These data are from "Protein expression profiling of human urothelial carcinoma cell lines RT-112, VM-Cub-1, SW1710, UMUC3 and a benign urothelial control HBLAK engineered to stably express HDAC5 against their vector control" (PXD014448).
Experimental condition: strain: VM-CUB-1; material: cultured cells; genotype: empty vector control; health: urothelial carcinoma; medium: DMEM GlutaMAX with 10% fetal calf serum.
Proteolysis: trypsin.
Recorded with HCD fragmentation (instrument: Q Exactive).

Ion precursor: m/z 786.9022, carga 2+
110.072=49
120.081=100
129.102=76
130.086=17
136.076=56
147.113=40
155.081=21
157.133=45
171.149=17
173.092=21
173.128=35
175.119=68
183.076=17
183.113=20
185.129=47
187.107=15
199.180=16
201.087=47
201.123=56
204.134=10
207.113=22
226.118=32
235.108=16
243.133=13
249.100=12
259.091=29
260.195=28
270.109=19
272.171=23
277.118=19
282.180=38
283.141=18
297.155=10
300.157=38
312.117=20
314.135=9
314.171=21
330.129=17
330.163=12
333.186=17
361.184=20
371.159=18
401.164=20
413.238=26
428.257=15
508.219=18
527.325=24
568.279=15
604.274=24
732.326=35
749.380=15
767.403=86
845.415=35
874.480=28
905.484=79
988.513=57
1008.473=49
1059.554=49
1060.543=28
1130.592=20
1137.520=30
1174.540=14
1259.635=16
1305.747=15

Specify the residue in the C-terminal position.
It is arginine (R).

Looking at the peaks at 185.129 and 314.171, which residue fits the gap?
Between the peaks lies a gap of 129.042, matching glutamate (E), for which the residue mass is 129.043.

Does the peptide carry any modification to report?
The answer is no.

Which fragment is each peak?
ion	m/z
a2	157.133
y1	175.119
b2	185.129
b3	314.171
y3	333.186
y4-H2O	428.257
y9	874.480
y10	988.513
y11	1059.554
y12	1130.592
y13	1259.635

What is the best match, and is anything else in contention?
ALEEAANSGGLNLSAR
Chance of being right: 99%
Likely co-fragmented peptide: EASFEYLQNEGER (2+, m/z 786.35): b2 201.087, y3 361.184, y6 732.326, y7 845.415, y8 1008.473, y9 1137.520